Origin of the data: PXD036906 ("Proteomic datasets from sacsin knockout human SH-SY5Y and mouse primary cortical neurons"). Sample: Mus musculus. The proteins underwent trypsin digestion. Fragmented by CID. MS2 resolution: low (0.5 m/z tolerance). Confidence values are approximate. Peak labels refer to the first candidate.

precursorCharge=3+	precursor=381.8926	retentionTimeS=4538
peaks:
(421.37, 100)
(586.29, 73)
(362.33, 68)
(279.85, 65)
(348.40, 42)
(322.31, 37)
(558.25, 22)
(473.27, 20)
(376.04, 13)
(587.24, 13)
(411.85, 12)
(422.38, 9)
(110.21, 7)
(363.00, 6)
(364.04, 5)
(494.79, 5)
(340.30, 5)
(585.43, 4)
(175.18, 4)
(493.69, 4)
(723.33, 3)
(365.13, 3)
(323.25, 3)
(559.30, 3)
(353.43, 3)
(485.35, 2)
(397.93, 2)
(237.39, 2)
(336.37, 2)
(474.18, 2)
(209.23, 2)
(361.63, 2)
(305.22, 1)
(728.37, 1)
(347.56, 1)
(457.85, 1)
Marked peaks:
* 175.18 = y1
* 322.31 = y2
* 421.37 = y3
* 558.25 = y4
* 279.85 = y4(2+)
* 336.37 = y5(2+)
* 728.37 = y6
* 473.27 = b2
* 586.29 = b3
* 723.33 = b4
* 362.33 = b4(2+)
* 411.85 = b5(2+)
* 485.35 = b6(2+)
* 376.04 = precursor-H2O(3+)
* 110.21 = imm(H)
* 422.38 = y3+i
* 474.18 = b2+i
* 559.30 = y4+i
* 587.24 = b3+i
Leading candidate: [TMT6plex]-WGLHVFR, probability 99%
PTMs: a TMT 6/10/11-plex tag on the N-terminus
Monoisotopic mass: 1142.6552 Da
Bonds covered: 6 of 6
Order not fixed by the main ion series: none